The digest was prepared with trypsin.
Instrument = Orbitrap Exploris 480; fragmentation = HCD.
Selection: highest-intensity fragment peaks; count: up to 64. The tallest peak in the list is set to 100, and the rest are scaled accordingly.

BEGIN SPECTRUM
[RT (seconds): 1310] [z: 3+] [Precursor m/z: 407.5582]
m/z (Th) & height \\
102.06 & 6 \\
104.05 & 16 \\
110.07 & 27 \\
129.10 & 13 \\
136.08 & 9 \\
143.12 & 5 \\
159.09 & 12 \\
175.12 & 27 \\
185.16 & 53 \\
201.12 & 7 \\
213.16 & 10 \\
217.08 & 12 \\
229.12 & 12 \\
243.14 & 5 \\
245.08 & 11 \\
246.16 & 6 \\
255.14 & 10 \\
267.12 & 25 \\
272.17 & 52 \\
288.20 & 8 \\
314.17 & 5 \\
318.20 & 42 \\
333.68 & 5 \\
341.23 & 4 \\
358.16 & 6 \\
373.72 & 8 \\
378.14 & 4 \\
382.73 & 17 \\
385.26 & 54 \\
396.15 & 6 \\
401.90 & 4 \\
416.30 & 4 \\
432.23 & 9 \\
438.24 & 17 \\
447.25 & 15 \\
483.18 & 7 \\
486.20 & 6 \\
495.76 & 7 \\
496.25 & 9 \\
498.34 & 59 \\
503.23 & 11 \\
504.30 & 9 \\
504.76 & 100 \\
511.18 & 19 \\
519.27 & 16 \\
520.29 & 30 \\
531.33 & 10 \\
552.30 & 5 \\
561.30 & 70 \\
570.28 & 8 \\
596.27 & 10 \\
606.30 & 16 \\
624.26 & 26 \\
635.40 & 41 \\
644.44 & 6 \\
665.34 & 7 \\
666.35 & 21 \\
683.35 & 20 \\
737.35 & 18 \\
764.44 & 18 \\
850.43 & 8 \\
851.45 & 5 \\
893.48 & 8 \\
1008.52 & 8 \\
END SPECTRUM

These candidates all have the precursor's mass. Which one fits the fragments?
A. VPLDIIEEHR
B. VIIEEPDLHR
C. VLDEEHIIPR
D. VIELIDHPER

VLDEEHIIPR (C).

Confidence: 99%
Fragment matches:
102.06 immonium E
110.07 immonium H
175.12 y1
185.16 a2
201.12 int. LD-CO
213.16 b2
217.08 int. DE-CO
229.12 int. LD
245.08 int. DE
255.14 y2-NH3
272.17 y2
318.20 y5++
358.16 int. LDE
373.72 y6-H2O++
378.14 int. EEH-H2O
382.73 y6++
385.26 y3
396.15 int. EEH
438.24 y7-H2O++
447.25 y7++
495.76 y8-H2O++
496.25 y8-NH3++
498.34 y4
504.76 y8++
511.18 int. DEEH
552.30 y9-H2O++
561.30 y9++
635.40 y5
764.44 y6
893.48 y7